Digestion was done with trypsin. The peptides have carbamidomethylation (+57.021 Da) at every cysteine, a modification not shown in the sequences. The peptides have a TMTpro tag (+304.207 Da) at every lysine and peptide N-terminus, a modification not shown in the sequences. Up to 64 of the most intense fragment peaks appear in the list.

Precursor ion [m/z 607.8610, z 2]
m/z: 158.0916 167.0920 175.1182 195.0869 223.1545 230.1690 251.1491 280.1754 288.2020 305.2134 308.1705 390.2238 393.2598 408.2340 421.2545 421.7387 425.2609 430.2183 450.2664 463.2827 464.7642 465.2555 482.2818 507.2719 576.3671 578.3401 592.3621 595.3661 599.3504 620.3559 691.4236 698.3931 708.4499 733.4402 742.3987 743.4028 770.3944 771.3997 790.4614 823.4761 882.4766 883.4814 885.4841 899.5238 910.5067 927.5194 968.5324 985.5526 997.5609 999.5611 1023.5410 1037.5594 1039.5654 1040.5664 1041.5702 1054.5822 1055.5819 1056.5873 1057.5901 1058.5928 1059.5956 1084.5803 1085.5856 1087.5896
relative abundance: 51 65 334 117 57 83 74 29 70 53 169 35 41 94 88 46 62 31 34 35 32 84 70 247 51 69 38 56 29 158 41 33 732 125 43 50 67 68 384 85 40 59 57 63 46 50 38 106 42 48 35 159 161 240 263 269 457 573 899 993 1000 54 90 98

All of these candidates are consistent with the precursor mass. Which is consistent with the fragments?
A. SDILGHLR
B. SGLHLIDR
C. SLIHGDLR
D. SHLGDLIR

A

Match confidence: 0.99
Assignments: 175.1182 y1, 288.2020 y2, 425.2609 y3, 482.2818 y4, 595.3661 y5, 708.4499 y6, 823.4761 y7, 507.2719 b2, 620.3559 b3, 733.4402 b4, 790.4614 b5, 927.5194 b6, 158.0916 y1-NH3, 408.2340 y3-NH3, 465.2555 y4-NH3, 578.3401 y5-NH3, 691.4236 y6-NH3, 592.3621 a3, 899.5238 a6, 599.3504 p-NH3^2, 308.1705 int(LGH), 421.2545 int(ILGH), 305.2134 cleaved tag